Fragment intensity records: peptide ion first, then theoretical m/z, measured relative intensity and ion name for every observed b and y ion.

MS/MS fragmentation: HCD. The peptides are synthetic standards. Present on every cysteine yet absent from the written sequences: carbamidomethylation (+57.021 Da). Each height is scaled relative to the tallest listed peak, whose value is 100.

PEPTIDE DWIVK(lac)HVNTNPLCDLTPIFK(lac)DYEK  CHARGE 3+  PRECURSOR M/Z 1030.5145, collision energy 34
147.113	14	y1
276.155	8	y2
302.114	59	b2
415.198	26	b3
439.219	15	y3
514.266	11	b4
554.246	19	y4
556.287	7	y8++
583.304	2	b9++
640.325	3	b10++
688.852	6	b11++
714.382	14	b5
754.362	26	y5
851.441	21	b6
901.430	45	y6
950.509	30	b7
1014.514	9	y7
1064.552	20	b8
1111.567	100	y8
1165.600	8	b9
1212.615	25	y9
1279.643	39	b10
1325.699	7	y10
1440.726	10	y11
1489.780	4	b12

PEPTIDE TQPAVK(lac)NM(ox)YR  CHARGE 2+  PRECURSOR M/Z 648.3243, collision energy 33
175.119	21	y1
230.114	45	b2
338.182	6	y2
449.726	7	y6++
533.771	82	y8++
599.261	20	y4
799.377	25	y5
898.445	28	y6
969.482	21	y7
1066.535	100	y8

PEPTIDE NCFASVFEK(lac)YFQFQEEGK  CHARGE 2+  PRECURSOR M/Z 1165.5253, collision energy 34
147.113	100	y1
204.134	60	y2
737.346	91	y6
1175.537	49	y9

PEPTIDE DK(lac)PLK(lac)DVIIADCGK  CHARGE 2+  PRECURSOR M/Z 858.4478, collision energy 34
147.113	16	y1
204.134	23	y2
316.150	100	b2
413.203	23	b3
526.287	94	b4
527.295	15	b8++
726.403	7	b5
940.499	5	b7

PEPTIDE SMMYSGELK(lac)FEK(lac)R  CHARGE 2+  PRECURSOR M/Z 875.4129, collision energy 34
175.119	32	y1
219.080	62	b2
350.120	42	b3
375.235	34	y2
482.777	3	y6++
504.278	20	y3
651.346	42	y4
851.462	44	y5
964.546	37	y6
1093.589	15	y7
1150.610	77	y8
1237.642	100	y9
1400.706	59	y10
1531.746	28	y11